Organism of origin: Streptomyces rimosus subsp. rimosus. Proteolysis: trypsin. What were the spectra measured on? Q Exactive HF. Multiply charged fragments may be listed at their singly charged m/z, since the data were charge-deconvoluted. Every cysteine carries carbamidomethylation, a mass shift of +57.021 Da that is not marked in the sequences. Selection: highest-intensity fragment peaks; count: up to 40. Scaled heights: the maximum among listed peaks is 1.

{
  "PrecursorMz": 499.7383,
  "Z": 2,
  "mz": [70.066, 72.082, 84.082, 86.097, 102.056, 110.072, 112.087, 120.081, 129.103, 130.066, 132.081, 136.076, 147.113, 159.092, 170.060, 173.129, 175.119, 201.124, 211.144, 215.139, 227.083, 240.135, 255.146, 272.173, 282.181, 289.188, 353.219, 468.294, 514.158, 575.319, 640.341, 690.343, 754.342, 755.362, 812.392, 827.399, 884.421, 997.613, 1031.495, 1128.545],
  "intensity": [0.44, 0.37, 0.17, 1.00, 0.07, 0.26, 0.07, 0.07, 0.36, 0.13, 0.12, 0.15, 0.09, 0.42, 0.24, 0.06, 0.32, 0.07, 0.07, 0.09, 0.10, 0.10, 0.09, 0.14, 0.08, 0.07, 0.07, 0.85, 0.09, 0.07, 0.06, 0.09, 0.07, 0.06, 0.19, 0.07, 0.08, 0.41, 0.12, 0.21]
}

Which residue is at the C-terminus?
Residue: arginine (R).

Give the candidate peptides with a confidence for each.
1. WGDGDPVPR [99%]

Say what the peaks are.
70.066 = imm(P), 72.082 = imm(V), 112.087 = imm(R-NH3), 159.092 = imm(W), 175.119 = y1+, 255.146 = y2-NH3+, 272.173 = y2+, 468.294 = y4+, 640.341 = y6+, 812.392 = y8+

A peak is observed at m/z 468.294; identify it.
The signal at m/z 468.294 is annotated y4+: the last 4 residues (PVPR), charge 1+.

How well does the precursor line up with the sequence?
Referenced to the computed m/z of 499.7381, the error is +0.3 ppm.

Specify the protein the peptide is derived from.
S-adenosyl-L-methionine-dependent methyltransferase (SRIMR7_30545, A0ABY3Z8Y0), residues 170 to 178.